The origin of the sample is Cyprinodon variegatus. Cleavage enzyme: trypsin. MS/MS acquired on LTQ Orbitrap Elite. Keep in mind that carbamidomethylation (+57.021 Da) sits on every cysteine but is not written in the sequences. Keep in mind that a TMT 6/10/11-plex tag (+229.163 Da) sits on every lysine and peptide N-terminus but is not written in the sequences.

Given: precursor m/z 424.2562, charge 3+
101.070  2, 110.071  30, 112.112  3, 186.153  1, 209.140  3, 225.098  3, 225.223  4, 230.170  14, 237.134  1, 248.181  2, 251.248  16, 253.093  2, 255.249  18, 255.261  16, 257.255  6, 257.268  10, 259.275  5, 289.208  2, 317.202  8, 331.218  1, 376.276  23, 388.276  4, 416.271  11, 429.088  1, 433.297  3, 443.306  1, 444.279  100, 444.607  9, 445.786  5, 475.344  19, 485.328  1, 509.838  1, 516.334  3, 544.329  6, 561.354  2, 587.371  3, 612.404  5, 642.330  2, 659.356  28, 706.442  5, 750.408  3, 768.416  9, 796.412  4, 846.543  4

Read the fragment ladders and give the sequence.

At charge 3+, a precursor m/z of 424.2562 gives a neutral mass of 1269.747 Da.

y series | from C-terminus | start H2O + H+ (19.018):
y1 376.276: +357.258 = K(+229.16)
y2 475.344: +99.068 = V
y3 612.404: +137.060 = H
The whole peptide (MH+) lies 658.35 above the last y ion, matching a stretch that the mass alone does not identify

We read the b series from the N-terminus, starting from a proton (1.007):
b1 317.202: +316.195 = S with the terminal +229.16
b2 416.271: +99.069 = V
b3 544.329: +128.058 = Q
b4 659.356: +115.027 = D
b5 796.412: +137.056 = H
Last b -> MH+ - H2O (whole peptide): 456.33 = maybe K(+229.16) + V; order not shown

Sequence matched: SVQDHVK (theoretical mass 1269.745 Da).

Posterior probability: 0.99
Ions assigned:
mz,ion
101.07,immonium Q
110.07,immonium H
230.17,tag ion
289.21,a1
317.20,b1
376.28,y1
388.28,a2
416.27,b2
475.34,y2
516.33,a3
544.33,b3
612.40,y3
642.33,b4-NH3
659.36,b4
768.42,a5
796.41,b5